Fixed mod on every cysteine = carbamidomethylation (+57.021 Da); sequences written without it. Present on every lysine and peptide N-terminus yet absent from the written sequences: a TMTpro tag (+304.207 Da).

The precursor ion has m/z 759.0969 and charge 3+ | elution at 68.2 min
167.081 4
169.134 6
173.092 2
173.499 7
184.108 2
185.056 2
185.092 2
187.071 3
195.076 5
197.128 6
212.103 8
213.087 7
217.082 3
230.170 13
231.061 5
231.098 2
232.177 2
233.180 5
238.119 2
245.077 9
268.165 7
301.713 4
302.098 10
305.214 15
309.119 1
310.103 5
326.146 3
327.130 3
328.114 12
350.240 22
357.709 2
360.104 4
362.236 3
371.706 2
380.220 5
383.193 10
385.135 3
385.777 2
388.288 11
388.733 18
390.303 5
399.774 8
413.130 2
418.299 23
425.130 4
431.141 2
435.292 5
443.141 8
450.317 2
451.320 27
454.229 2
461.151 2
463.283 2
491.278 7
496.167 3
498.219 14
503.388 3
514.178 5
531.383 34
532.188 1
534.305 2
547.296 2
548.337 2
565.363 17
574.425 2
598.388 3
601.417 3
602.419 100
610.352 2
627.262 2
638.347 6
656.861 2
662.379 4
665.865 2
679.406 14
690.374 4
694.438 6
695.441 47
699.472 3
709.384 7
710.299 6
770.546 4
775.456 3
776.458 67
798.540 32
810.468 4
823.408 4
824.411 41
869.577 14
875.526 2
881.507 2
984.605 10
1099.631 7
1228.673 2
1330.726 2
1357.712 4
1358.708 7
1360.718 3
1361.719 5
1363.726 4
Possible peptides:
* LIAPVADDETAVPNNK [99%]
Formula: C88[13C]14H169N21[15N]4O32
Mass error: -1.2 ppm
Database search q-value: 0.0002
Source protein: L-lactate dehydrogenase B chain (Ldhb, P42123)
Species: Rattus norvegicus
Annotation:
169.134  internal PV-CO
173.092  internal TA
184.108  internal PN-CO
187.071  internal AD
197.128  internal PV
212.103  internal PN
213.087  internal ET-H2O
217.082  internal DE-CO
231.061  internal DD
231.098  internal ET
245.077  internal DE
268.165  internal APV
302.098  internal ADD
305.214  intact tag
326.146  internal PNN
360.104  internal DDE
380.220  y4-NH3++
383.193  internal PVAD
388.733  y4++
390.303  a1+
418.299  b1+
431.141  internal ADDE
451.320  y1+
461.151  internal DDET
498.219  internal PVADD
503.388  a2+
531.383  b2+
548.337  y2-NH3+
565.363  y2+
574.425  a3+
602.419  b3+
627.262  internal PVADDE
662.379  y3-NH3+
679.406  y3+
699.472  b4+
770.546  a5+
776.458  y4+
798.540  b5+
869.577  b6+
875.526  y5+
984.605  b7+
1099.631  b8+
1228.673  b9+

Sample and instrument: Sample: Rattus norvegicus. Sample details: material: whole brain. Enzyme used for proteolysis: trypsin. Mass spectrometer: Orbitrap Fusion. Fragmentation method: HCD.